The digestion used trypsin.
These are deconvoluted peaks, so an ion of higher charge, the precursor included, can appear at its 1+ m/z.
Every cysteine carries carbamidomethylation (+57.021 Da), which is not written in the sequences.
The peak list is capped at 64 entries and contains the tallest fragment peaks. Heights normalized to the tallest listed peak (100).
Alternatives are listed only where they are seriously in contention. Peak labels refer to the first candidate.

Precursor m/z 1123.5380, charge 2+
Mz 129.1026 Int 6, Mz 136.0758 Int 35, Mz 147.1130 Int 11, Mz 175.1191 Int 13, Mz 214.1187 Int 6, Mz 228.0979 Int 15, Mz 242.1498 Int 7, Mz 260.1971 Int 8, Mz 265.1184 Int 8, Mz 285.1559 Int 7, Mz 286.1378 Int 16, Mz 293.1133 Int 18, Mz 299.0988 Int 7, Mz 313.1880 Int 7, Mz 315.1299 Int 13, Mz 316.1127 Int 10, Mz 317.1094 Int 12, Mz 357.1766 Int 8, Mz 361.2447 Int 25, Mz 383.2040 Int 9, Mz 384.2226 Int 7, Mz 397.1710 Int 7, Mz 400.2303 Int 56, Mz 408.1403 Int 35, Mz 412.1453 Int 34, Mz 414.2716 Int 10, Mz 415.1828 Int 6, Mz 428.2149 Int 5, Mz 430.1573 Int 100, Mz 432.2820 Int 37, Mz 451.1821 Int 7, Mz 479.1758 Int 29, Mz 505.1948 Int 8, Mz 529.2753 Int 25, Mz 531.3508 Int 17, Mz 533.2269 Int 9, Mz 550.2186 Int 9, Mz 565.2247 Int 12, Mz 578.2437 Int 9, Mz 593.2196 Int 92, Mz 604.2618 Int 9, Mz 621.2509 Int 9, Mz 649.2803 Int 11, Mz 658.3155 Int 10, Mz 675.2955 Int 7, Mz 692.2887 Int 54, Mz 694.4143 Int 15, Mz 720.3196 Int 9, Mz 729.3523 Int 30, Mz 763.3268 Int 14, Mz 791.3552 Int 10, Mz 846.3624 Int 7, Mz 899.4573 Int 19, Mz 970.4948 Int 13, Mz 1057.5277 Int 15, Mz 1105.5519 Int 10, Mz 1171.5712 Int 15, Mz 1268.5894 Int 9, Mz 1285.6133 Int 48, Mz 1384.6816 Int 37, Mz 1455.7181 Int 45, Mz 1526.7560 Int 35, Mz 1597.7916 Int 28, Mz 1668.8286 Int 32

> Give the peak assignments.
- Y immonium, 136.0758
- y1, 175.1191
- VN internal, 214.1187
- AVA internal, 242.1498
- a2, 265.1184
- AVN internal, 285.1559
- DAV internal, 286.1378
- b2, 293.1133
- AVAA internal, 313.1880
- EDA internal, 316.1127
- DAVA internal, 357.1766
- y3-NH3, 383.2040
- y3, 400.2303
- b3, 408.1403
- EDAV internal, 415.1828
- a4, 451.1821
- b4, 479.1758
- y4, 529.2753
- b5, 578.2437
- b6, 649.2803
- y5, 658.3155
- b7, 720.3196
- y6, 729.3523
- b8, 791.3552
- y8, 899.4573
- y9, 970.4948
- y10, 1057.5277
- y11, 1171.5712
- y12-NH3, 1268.5894
- y12, 1285.6133
- y13, 1384.6816
- y14, 1455.7181
- y15, 1526.7560
- y16, 1597.7916
- y17, 1668.8286

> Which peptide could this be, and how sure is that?
1. YEDAVAAAAVNNSAGIAEEPQR [99%]

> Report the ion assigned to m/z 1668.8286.
m/z 1668.8286 is assigned as y17, that is, the last 17 residues (AAAAVNNSAGIAEEPQR), charge 1+.

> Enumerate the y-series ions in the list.
y1, y3, y4, y5, y6, y8, y9, y10, y11, y12, y13, y14, y15, y16 and y17.

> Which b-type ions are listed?
b2, b3, b4, b5, b6, b7 and b8.